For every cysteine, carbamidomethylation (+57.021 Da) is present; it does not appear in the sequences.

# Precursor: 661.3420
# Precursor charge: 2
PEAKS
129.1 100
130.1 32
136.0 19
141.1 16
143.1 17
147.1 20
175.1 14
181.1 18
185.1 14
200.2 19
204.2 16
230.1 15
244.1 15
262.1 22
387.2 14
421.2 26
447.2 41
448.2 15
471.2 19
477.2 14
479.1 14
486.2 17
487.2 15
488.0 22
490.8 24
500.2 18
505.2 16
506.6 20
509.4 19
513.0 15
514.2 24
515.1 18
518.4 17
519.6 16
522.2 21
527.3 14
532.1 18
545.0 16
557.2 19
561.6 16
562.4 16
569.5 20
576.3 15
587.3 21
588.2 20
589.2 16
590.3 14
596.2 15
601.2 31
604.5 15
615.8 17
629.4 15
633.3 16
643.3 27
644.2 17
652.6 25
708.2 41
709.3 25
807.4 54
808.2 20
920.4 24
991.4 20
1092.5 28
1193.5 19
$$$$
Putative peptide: KTTAIVGETGCGK
How sure: 0.99
Could also be: none
PTMs: only the fixed ones; Elemental formula: C54H96N16O20S; Precursor error: -1.0 ppm; Observed mass: 1320.669 Da
Annotation: {"129.1": "y1-H2O", "807.4": "y8", "708.2": "y7", "1092.5": "y11", "643.3": "a7", "421.2": "y4", "652.6": "precursor-H2O++", "920.4": "y9", "522.2": "y5", "991.4": "y10", "147.1": "y1", "808.2": "y8 13C", "1193.5": "y12", "633.3": "y6-H2O", "204.2": "y2", "230.1": "b2"}

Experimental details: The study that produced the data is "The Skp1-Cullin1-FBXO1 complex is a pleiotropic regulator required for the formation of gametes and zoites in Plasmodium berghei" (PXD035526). Biological source: Plasmodium berghei anka. Conditions of this sample: strain: ANKA; extract: anti-HA co-immunoprecipitation. Fragment masses are of low resolution, good to about 0.5 m/z.